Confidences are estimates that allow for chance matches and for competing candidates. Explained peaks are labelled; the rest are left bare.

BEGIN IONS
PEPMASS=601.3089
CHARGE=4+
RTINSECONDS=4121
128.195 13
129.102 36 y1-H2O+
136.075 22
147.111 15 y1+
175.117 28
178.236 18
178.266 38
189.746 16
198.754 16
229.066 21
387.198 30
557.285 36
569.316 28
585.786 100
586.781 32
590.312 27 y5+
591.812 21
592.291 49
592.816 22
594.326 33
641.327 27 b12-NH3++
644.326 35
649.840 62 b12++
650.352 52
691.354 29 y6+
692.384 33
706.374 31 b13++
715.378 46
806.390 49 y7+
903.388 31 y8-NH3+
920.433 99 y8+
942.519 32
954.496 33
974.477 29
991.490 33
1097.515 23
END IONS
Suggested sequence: KQAIETANKADQLANDTENSLK
Chance of being right: 90%
Alternative assignments: none
Modified residues: none; Molecular formula: C99H168N30O39; Precursor mass error: -0.8 ppm; Share of listed intensity explained: 33%; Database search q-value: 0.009; Residues the ladder does not order: K1-Q12, E18-L21

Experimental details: Sample conditions: organism: Saccharomyces cerevisiae. Digestion protease: trypsin. Fragmentation mode: HCD.